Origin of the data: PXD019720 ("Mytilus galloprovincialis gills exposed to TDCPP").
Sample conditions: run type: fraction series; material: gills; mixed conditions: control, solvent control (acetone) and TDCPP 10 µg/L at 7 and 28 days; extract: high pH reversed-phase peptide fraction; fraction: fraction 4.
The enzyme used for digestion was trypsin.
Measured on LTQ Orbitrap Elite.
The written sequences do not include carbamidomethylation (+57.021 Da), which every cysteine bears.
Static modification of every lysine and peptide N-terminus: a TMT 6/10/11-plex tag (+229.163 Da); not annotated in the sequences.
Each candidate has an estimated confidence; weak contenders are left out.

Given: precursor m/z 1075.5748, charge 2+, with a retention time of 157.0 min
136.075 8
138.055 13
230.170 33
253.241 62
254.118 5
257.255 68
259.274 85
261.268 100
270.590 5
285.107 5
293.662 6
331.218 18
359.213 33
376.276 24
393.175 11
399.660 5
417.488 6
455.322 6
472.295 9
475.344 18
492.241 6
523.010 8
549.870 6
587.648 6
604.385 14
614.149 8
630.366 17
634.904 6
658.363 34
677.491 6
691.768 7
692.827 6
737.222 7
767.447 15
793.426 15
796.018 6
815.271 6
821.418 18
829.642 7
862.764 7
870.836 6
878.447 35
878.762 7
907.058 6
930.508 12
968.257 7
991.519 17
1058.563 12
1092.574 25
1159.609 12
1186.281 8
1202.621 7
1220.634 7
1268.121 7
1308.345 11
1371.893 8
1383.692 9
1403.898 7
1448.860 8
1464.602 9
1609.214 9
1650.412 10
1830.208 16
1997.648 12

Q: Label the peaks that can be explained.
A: 136.075 [immonium Y], 230.170 [whole tag], 331.218 [a1+], 359.213 [b1+], 376.276 [y1+], 393.175 [int TQY], 472.295 [b2+], 475.344 [y2+], 604.385 [y3+], 630.366 [a4+], 658.363 [b4+], 767.447 [y4+], 793.426 [a5+], 821.418 [b5+], 878.447 [b6+], 930.508 [y5+], 991.519 [b7+], 1058.563 [y6+], 1092.574 [b8+], 1159.609 [y7+], 1202.621 [b9-H2O+], 1220.634 [b9+], 1383.692 [b10+]

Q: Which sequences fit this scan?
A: ELGEYGITQYYEVK (prob. 99%)

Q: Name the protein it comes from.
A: aldehyde dehydrogenase (NAD(+)) (MGAL_10B092380B, A0A8B6DV58), residues 303 to 316.

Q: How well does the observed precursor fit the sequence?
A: By calculation the m/z is 1075.5747, which means an error of +0.1 ppm.

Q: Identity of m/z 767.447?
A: The ion y4+ accounts for m/z 767.447: the last 4 residues (YEVK), charge 1+.